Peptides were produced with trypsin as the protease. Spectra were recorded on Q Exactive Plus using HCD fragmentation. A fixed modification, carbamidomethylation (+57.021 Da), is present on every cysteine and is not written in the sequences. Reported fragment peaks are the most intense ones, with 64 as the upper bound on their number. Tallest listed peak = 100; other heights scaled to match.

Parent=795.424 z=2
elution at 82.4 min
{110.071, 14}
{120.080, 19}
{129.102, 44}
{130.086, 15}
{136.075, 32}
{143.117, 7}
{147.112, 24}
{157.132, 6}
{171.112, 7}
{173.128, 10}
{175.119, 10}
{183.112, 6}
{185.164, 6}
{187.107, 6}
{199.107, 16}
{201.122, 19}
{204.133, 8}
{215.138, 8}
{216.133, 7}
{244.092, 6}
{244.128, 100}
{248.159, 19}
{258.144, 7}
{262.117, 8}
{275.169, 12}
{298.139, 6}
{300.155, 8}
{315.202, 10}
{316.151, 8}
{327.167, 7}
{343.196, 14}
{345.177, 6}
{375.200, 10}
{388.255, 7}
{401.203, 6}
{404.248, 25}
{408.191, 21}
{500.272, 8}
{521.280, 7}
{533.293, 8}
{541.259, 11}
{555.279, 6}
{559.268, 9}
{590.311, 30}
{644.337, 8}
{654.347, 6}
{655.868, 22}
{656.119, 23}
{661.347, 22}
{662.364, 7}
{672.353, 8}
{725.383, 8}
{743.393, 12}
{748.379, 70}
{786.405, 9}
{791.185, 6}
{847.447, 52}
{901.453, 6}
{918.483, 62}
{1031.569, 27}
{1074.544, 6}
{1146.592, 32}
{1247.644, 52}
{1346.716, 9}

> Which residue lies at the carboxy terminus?
It is lysine (K).

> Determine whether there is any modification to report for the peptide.
The answer is no.

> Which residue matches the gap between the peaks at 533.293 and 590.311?
With a residue mass of 57.021, glycine (G) matches the gap of 57.018.

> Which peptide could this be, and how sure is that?
SGVVTDLAVSAGEGVTK, 0.99

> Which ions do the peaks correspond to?
b3 (244.13), y8 (748.38), y10 (918.48), y9 (847.45), y13 (1247.64), y1-H2O (129.10), y12 (1146.59), y6 (590.31), y11 (1031.57), y4 (404.25), y1 (147.11), y7 (661.35), y2 (248.16), int VT (201.12), y1-NH3 (130.09), b4 (343.20), b8 (743.39), b6-H2O (541.26), a4 (315.20), int VT-CO (173.13), b6 (559.27), y14 (1346.72), y5 (533.29), b8-H2O (725.38), int VTD (316.15), int DLA (300.16), b7 (672.35), int AVS (258.14), a3 (216.13), int AV (171.11), int AV-CO (143.12), int VT-H2O (183.11), int VTD-H2O (298.14), int VS (187.11), y10-NH3 (901.45), int TDLA (401.20), b7-H2O (654.35), int GEG (244.09)

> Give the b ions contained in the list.
b3, b4, b6, b7 and b8.

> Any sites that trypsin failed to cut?
Zero missed sites.